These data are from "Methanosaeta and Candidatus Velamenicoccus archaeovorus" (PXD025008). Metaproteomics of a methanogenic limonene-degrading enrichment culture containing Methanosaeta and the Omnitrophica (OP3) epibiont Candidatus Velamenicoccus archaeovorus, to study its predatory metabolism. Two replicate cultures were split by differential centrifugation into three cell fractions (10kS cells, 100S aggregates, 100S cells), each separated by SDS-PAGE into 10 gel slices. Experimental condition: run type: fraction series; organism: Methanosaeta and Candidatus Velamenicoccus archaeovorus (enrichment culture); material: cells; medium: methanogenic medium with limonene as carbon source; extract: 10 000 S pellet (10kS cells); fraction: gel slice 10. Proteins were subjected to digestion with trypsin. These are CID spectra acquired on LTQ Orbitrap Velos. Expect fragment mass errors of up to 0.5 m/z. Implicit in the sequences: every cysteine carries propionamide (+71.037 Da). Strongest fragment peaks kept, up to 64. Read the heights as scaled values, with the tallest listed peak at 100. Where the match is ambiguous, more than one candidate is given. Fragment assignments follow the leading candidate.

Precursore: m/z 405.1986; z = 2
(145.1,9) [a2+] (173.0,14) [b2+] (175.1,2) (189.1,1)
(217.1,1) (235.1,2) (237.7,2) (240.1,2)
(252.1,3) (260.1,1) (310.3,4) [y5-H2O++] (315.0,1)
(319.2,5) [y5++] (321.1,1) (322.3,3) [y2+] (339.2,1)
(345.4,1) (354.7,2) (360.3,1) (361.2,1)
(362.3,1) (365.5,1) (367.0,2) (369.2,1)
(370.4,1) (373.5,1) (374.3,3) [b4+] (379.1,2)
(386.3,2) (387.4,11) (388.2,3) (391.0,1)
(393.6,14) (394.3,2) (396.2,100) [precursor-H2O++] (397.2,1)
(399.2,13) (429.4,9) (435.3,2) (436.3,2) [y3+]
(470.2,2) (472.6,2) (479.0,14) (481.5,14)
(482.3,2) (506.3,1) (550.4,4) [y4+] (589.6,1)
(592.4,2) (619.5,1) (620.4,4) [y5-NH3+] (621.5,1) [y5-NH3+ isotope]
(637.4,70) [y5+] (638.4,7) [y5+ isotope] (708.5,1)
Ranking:
1. TASNNFR (99%)
Modifications: none; Theoretical neutral mass: 808.3828 Da; Precursor mass error: -0.1 ppm; Bonds covered: 4 of 6; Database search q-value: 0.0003; Observed mass: 808.383 Da; Residues the ladder does not order: T1-A2, F6-R7